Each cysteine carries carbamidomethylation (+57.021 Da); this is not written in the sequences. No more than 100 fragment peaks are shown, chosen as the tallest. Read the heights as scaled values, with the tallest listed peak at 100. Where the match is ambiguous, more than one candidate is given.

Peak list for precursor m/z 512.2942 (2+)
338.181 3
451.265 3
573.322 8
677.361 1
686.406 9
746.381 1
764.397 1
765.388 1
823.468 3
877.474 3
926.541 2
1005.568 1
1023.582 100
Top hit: K(lac)HLPESLK (prob. 0.75); else other (prob. 0.25)
Measured neutral mass: 1022.574 Da
Marked peaks: y5 = 573.322; y6 = 686.406; y7 = 823.468; b2 = 338.181; b3 = 451.265; b5 = 677.361; b6 = 764.397; b7 = 877.474; b6-H2O = 746.381; parent = 1023.582

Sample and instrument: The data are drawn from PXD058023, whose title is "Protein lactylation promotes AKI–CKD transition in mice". The sample material stems from Mus musculus. Sample details: material: kidney. The peptides result from digestion with trypsin. Data acquired on timsTOF Pro. Note that fragments of known charge are reported as if singly charged.